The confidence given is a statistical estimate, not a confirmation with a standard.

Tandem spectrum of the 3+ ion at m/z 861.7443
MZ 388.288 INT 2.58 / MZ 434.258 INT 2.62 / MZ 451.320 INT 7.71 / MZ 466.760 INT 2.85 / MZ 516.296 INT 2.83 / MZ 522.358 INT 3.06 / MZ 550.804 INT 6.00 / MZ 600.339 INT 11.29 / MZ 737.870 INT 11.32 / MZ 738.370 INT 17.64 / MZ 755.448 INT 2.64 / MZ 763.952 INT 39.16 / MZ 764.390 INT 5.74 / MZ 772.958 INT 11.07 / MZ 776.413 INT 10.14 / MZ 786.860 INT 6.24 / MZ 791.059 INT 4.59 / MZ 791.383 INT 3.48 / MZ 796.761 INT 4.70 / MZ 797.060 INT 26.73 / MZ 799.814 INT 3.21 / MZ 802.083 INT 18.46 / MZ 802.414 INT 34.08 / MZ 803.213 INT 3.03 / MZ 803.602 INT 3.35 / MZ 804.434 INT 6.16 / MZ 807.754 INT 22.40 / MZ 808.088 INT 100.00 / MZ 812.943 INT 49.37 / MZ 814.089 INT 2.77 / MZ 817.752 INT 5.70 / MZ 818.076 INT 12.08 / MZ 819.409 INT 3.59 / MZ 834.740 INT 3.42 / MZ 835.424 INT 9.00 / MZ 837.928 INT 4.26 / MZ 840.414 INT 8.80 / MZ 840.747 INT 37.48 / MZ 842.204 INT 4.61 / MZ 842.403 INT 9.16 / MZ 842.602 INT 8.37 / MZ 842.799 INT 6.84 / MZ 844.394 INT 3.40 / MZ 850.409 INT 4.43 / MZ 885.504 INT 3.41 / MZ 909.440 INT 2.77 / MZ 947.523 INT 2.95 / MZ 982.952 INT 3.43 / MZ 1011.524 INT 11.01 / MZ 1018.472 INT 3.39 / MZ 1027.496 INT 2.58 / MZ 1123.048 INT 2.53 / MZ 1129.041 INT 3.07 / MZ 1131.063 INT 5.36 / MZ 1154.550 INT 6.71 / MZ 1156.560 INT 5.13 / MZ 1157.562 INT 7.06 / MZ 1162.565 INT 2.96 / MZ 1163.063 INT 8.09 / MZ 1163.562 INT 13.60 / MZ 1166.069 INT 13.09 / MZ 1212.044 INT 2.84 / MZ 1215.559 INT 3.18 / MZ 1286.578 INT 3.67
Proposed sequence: [+304.2071]-ELNDRVS[+79.9663]VC[+57.0215]DNNNM[+15.9949]AK[+304.2071]
Probability correct: 0.90
Theoretical neutral mass: 2582.2115 Da; Error: -0.2 ppm; Share of listed intensity explained: 17%; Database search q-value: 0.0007; Protein's organism: Plasmodium falciparum; Residues whose order the peaks leave open: L2-D4, S7-V8, C9-D10, N11-M14
Fragment ions:
- 434.258: b(1)
- 451.320: y(1)
- 466.760: b(5)++
- 516.296: b(6)++
- 522.358: y(2)
- 550.804: b(7)-H3PO4++
- 600.339: b(8)-H3PO4++
- 737.870: b(10)-H3PO4++
- 738.370: b(10)-H3PO4++ isotope
- 776.413: b(4)
- 786.860: b(10)++
- 840.414: p-CH4SO+++
- 947.523: y(6)-CH4SO
- 1011.524: y(6)
- 1286.578: y(8)

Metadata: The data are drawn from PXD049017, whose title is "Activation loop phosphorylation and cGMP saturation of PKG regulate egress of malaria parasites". Biological source: Plasmodium falciparum 3D7. Conditions of this sample: strain: 3D7; material: schizonts; treatment: compound 2 for 2 h then washout for 15 min; extract: phosphopeptides (SMOAC TiO2 and Fe-NTA), high pH reversed-phase fraction; tmt mix: PKG-GFP control, pkg T695A and pkg T695E lines (rapamycin treated), 3 biological x 2 technical replicates; fraction: 4. Digestion: trypsin. Fragmentation by CID; spectra measured on Orbitrap Eclipse.